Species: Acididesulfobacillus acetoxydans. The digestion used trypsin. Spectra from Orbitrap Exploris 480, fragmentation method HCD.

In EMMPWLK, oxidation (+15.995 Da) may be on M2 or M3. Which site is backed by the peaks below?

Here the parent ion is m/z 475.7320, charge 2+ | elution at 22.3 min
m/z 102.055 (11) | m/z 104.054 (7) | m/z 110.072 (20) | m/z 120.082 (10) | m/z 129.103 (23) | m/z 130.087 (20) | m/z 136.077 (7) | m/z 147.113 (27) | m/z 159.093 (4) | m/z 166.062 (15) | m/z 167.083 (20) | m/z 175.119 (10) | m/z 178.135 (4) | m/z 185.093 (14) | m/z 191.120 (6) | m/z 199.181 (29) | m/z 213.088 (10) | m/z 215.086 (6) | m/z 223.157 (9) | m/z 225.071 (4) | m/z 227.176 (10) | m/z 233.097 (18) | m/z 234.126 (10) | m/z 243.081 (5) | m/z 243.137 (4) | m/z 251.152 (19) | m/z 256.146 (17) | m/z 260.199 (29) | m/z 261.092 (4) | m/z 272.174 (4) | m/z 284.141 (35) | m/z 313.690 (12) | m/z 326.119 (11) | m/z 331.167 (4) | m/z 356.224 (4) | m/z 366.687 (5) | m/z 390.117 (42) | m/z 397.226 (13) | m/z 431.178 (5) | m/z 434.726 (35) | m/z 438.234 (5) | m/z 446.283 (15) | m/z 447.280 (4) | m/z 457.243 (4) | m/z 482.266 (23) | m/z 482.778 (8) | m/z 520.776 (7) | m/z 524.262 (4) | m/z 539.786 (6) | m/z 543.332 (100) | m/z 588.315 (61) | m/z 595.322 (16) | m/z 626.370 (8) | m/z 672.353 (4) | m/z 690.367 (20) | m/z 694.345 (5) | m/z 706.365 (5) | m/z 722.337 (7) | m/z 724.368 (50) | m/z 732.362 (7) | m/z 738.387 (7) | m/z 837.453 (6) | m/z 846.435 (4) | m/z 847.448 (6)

b2+ at 261.092 and y5+ at 690.367: consistent with M3, not with M2. The position is M3, as in EMM(ox)PWLK.

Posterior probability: 0.99
Annotation: 147.113 = y1+, 260.199 = y2+, 446.283 = y3+, 543.332 = y4+, 690.367 = y5+, 261.092 = b2+, 129.103 = y1-H2O+, 130.087 = y1-NH3+, 626.370 = y5-CH4SO+, 243.081 = b2-H2O+, 390.117 = b3-H2O+, 102.055 = a1+, 233.097 = a2+, 397.226 = internal PWL, 431.178 = internal M(ox)PW, 104.054 = imm(M), 159.093 = imm(W)